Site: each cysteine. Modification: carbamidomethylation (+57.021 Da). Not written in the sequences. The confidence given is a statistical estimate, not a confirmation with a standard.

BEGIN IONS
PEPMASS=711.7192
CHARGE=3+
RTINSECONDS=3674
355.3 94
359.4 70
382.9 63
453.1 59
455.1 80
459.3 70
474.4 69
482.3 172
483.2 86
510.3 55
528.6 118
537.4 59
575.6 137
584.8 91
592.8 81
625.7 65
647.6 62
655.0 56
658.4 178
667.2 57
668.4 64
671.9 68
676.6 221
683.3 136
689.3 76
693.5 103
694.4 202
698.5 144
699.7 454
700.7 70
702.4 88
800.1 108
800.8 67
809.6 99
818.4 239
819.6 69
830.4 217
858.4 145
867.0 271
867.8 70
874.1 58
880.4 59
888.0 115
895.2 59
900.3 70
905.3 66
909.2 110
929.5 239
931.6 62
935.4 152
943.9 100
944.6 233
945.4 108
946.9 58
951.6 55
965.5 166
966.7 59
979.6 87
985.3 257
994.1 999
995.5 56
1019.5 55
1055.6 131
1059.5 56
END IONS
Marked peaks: b_5-H2O (482.3), b_11²⁺ (528.6), b_12²⁺ (584.8), b_13²⁺ or y_12-H2O²⁺ (658.4), b_7-H2O (683.3), y_6 (689.3), y_7 (818.4), b_16²⁺ (830.4), y_16²⁺ (867.0), b_17²⁺ (888.0), b_18²⁺ (944.6), y_8 (965.5), y_8 isotope (966.7), b_19²⁺ (994.1), b_11 (1055.6)
Putative peptide: ETGIVSNVGVVLFENTDLVK
Reliability: almost certain, 99%
Close rivals: nothing close
Calculated mass: 2132.1365 Da
Error: -0.3 ppm
Share of listed intensity explained: 40%
Bonds covered: 9 of 19
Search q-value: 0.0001
Observed mass: 2132.136 Da

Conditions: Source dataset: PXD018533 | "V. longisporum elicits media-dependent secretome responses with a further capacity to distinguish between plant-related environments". The material is from Verticillium longisporum. Supernatant proteins precipitated with TCA/acetone, separated by 12% SDS-PAGE, lanes cut into ten slices, in-gel trypsin digestion; C18 PepMap nano-LC with LTQ Velos Pro MS/MS; Proteome Discoverer Sequest/Mascot search, spectral counting. Sample conditions: strain: Vl43; material: culture supernatant (exoproteome); medium: simulated xylem medium; time: 4 days in test medium after 4 days pre-culture. Proteolysis: trypsin. Measured on LTQ Orbitrap Velos (CID). Expect fragment mass errors of up to 0.5 m/z.